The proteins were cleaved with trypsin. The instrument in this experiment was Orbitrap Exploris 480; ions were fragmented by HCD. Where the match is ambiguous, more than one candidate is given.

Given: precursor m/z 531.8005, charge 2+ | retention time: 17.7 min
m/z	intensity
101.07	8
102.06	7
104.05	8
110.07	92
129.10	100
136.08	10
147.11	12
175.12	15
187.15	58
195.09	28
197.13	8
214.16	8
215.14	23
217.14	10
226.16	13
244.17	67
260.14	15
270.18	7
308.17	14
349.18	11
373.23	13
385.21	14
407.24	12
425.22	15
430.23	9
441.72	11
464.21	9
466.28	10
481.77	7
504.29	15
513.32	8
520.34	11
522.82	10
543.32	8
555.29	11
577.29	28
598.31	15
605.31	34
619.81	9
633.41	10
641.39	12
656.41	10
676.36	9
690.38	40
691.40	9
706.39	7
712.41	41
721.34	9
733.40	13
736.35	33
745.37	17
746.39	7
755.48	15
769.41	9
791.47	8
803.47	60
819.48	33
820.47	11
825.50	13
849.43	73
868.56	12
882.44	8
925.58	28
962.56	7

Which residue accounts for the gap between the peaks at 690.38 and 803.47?
gap=113.09; residue=leucine or isoleucine (L/I); residue mass=113.08

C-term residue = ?
Arginine, i.e. R.

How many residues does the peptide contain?
9 amino acid residues.

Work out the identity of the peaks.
{"y1 +R": 175.12, "y3 +SS": 349.18, "y4 +D": 464.21, "y5 +L": 577.29, "y6 +I": 690.38, "y7 +L": 803.47, "y8^2+ +K": 466.28, "b2 +MK": 260.14, "b3 +L": 373.23, "immonium M": 104.05}

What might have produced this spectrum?
MKLILDSSR, 0.90
Likely also present: HGIVLLGEPK/2 at m/z 531.82, with y1 147.11, b2 195.09, y2 244.17, b3 308.17, b4 407.24, y4 430.23, b6 633.41, y6 656.41, b8 819.48, y8 868.56, y9 925.58